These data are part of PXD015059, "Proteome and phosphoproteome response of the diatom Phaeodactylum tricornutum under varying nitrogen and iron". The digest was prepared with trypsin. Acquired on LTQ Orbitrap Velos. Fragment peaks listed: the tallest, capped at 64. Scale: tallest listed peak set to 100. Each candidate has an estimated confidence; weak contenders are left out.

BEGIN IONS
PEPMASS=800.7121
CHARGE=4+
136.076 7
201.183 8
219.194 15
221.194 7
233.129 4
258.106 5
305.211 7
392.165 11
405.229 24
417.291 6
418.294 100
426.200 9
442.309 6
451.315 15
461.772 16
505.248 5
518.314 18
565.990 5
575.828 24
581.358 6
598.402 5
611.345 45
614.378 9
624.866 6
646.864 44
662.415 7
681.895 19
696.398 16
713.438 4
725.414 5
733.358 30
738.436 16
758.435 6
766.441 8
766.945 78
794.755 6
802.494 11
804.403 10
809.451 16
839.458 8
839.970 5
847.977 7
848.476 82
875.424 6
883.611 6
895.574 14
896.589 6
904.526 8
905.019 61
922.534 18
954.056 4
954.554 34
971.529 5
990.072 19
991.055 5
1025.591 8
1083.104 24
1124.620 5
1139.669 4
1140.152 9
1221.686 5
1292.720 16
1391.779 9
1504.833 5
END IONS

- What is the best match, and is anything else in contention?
  * (itraq8)-IPFM(ox)LIDAAVLYGLNSYDK(itraq8)K(itraq8) (0.99)

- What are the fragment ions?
  418.29 is b1, 848.48 is y9^2, 766.95 is y8^2, 905.02 is y10^2, 954.55 is y11^2, 733.36 is internal PFM(ox)LID, 1083.10 is y14^2, 681.90 is y6^2, 990.07 is y12^2, 922.53 is b5, 809.45 is b4, 738.44 is y7^2, 1292.72 is b9, 451.32 is y1, 392.17 is internal PFM(ox), 1391.78 is b10, 904.53 is b5-18, 1025.59 is y13^2, 662.42 is b3, 305.21 is intact tag, 136.08 is immonium Y, 581.36 is y4^2, 624.87 is y5^2, 442.31 is y2^2, 758.44 is y8-17^2, 883.61 is y2, 505.25 is internal PFM(ox)L, 258.11 is internal DAA, 565.99 is y9^3, 839.97 is y9-17^2, 1221.69 is b8